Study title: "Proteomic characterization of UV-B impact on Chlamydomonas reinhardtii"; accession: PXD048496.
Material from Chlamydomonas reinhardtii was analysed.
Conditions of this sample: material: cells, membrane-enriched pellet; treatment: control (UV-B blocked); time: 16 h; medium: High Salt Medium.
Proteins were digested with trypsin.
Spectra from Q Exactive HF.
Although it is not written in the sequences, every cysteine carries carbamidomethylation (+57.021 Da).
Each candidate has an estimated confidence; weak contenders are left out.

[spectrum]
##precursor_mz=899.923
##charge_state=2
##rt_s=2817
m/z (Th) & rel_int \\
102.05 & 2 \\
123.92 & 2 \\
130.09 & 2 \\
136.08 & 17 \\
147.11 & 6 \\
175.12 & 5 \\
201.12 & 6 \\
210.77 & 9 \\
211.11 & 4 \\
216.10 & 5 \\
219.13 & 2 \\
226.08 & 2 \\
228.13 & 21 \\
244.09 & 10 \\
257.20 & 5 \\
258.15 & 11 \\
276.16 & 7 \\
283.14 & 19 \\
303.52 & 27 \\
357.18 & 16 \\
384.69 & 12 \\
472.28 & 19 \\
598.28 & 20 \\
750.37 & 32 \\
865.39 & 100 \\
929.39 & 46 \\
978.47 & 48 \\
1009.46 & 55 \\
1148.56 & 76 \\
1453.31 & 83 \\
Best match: LNEETGLIDYDM(ox)LEK
Confidence: highly likely
Mods: oxidation on M12
Calculated monoisotopic mass: 1797.8342 Da
Explained intensity: 53%
Bonds covered: 5 of 14
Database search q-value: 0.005
Neutral mass: 1797.831 Da
Order not shown by the fragments: L1-N2, E4-I8, D9-L13
Matched peaks: y7-CH4SO = 865.39 | y8-CH4SO = 978.47 | y7 = 929.39 | y6-CH4SO = 750.37 | b2 = 228.13 | y10-NH3++ = 598.28 | y4-CH4SO = 472.28 | imm(Y) = 136.08 | b3 = 357.18 | y2-H2O = 258.15 | y2 = 276.16 | y1 = 147.11 | b2-NH3 = 211.11 | imm(E) = 102.05 | y1-NH3 = 130.09